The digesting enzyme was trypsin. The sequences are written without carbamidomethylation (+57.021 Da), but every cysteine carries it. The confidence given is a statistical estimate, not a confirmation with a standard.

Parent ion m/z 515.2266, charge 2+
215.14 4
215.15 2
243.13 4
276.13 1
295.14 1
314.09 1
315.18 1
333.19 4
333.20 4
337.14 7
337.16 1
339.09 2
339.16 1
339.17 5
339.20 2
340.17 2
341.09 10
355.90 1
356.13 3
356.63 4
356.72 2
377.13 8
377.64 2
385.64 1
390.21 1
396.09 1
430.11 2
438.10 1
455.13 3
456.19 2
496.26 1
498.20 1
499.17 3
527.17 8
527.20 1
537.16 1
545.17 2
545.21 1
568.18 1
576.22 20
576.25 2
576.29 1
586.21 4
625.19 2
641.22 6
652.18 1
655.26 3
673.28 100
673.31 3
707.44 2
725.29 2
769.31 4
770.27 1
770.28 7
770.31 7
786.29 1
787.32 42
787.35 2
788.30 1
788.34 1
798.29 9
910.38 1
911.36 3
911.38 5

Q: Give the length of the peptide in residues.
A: The peptide is 7 residues long.

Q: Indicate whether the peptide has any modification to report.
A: Yes, it bears phosphorylation on Y5.

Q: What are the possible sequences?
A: ELNPY[+79.9663]WK (almost certain)

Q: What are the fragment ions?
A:
m/z 333.19: y2
m/z 576.22: y3
m/z 673.28: y4
m/z 337.14: y4++
m/z 787.32: y5
m/z 243.13: b2
m/z 315.18: y2-H2O
m/z 655.26: y4-H2O
m/z 770.28: y5-NH3
m/z 385.64: y5-NH3++
m/z 339.17: b3-H2O
m/z 215.14: a2
m/z 341.09: internal PY[+79.9663]
m/z 455.13: internal NPY[+79.9663]
m/z 527.17: internal PY[+79.9663]W

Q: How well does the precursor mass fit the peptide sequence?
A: A theoretical m/z of 515.2257 puts the error at +1.7 ppm.